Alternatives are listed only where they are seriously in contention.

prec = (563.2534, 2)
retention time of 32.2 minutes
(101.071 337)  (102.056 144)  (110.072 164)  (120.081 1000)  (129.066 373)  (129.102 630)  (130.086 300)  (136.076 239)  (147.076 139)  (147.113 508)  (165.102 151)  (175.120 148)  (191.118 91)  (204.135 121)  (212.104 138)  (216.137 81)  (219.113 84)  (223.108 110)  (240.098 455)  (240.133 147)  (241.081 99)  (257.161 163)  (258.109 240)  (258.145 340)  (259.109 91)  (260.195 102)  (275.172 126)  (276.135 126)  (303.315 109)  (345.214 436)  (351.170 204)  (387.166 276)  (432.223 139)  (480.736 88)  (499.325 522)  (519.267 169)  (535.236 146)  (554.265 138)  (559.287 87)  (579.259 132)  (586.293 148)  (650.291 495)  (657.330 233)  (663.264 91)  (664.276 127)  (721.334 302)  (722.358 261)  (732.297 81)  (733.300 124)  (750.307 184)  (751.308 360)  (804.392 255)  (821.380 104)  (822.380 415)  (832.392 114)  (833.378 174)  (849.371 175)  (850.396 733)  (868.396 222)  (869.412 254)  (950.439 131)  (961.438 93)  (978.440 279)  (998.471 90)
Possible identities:
- EQFAAM(ox)NNGK, 99%
Mass error: +0.2 ppm | Explained intensity: 40% | Cleavages seen: 7 of 9 | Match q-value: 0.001 | Observed mass: 1124.492 Da
Ions assigned: 101.07 Q immonium, 102.06 a_1, 120.08 F immonium, 129.10 y_1-H2O, 130.09 y_1-NH3, 147.11 y_1, 204.14 y_2, 240.10 b_2-H2O, 241.08 b_2-NH3, 258.11 b_2, 387.17 b_3-H2O, 432.22 y_4, 579.26 y_5, 586.29 y_6-CH4SO, 650.29 y_6, 657.33 y_7-CH4SO, 721.33 y_7, 868.40 y_8

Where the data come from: The proteins underwent trypsin digestion. For these spectra the fragmentation method was HCD.